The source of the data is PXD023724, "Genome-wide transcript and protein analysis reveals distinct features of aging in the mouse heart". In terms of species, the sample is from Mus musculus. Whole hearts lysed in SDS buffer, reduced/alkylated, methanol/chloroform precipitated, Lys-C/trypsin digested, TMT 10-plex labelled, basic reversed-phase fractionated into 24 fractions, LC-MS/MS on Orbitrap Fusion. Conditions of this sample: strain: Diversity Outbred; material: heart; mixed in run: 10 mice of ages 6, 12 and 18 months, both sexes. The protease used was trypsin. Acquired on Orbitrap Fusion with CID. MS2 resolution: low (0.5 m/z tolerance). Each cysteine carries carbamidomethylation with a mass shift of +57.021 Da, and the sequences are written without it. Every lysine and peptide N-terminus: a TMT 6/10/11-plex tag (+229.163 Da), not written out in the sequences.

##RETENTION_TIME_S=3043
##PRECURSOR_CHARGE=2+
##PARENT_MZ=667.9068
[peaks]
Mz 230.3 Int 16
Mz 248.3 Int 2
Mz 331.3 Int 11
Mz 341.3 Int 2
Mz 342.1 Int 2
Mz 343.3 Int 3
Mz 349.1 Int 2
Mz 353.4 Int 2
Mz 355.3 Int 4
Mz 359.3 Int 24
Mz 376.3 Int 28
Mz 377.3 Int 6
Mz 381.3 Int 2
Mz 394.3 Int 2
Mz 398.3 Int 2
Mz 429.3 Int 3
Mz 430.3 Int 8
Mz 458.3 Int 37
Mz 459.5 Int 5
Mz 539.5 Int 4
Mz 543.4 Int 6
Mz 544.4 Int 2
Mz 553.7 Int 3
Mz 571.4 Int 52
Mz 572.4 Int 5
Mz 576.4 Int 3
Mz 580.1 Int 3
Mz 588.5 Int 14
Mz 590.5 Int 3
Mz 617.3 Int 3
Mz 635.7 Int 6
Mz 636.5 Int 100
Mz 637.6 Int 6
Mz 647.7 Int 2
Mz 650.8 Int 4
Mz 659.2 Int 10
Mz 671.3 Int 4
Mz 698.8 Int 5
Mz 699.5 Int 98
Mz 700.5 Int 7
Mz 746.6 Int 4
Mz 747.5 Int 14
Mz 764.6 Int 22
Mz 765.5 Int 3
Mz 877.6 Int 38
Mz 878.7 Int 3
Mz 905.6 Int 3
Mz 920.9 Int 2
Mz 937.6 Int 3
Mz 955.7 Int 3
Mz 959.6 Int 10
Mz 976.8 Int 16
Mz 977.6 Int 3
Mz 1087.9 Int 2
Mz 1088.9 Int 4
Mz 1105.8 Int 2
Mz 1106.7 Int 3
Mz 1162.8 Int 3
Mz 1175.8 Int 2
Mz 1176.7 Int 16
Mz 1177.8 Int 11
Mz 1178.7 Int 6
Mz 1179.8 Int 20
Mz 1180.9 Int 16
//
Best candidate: EVLQPYK (confidence 0.99)
Modifications: only the fixed ones
Formula: C57[13C]8H105N11[15N]2O16
Mass error: -1.6 ppm
Backbone bonds with an ion: 6 of 6
Stretches of unproven order: none
Labelled peaks: 331.3 [a1] | 359.3 [b1] | 376.3 [y1] | 377.3 [y1 M+1] | 430.3 [a2] | 458.3 [b2] | 539.5 [y2] | 543.4 [a3] | 571.4 [b3] | 572.4 [b3 M+1] | 636.5 [y3] | 637.6 [y3 M+1] | 659.2 [p-H2O²⁺] | 699.5 [b4] | 700.5 [b4 M+1] | 747.5 [y4-NH3] | 764.6 [y4] | 765.5 [y4 M+1] | 877.6 [y5] | 878.7 [y5 M+1] | 959.6 [b6] | 976.8 [y6] | 977.6 [y6 M+1]